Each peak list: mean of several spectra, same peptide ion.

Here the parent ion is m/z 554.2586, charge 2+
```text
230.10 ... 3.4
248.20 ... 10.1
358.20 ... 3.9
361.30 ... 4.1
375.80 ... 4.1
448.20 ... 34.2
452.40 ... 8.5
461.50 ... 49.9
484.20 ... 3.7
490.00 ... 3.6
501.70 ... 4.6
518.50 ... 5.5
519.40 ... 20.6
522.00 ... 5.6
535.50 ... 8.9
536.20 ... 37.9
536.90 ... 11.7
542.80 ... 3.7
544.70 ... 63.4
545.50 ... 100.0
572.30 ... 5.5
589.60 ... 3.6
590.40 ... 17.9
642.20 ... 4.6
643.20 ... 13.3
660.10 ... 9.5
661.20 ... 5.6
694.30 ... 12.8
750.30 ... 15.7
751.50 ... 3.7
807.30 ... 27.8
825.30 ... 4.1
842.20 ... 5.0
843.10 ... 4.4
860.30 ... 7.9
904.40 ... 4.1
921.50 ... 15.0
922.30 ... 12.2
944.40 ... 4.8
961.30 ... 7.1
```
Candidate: DANGC[Carbamidomethyl]AASITK
Conf.: 0.99
Share of listed intensity explained: 65%; Bonds covered: 9 of 10; Source protein: Nucleoporin pom152 (pom152, O94385); Location: 1047-1057; Protein's organism: Schizosaccharomyces pombe
Assigned peaks:
* 248.20 = y2
* 361.30 = y3
* 448.20 = y4
* 519.40 = y5
* 590.40 = y6
* 750.30 = y7
* 375.80 = y7²⁺
* 807.30 = y8
* 921.50 = y9
* 461.50 = y9²⁺
* 358.20 = b4
* 660.10 = b7
* 860.30 = b9
* 961.30 = b10
* 230.10 = y2-H2O
* 904.40 = y9-NH3
* 452.40 = y9-H2O²⁺
* 642.20 = b7-H2O
* 643.20 = b7-NH3
* 842.20 = b9-H2O
* 944.40 = b10-NH3
* 545.50 = parent-H2O²⁺

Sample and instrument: The sample is from Schizosaccharomyces pombe. Method used for fragmentation: CID. Fragment m/z values are accurate only to about 0.5.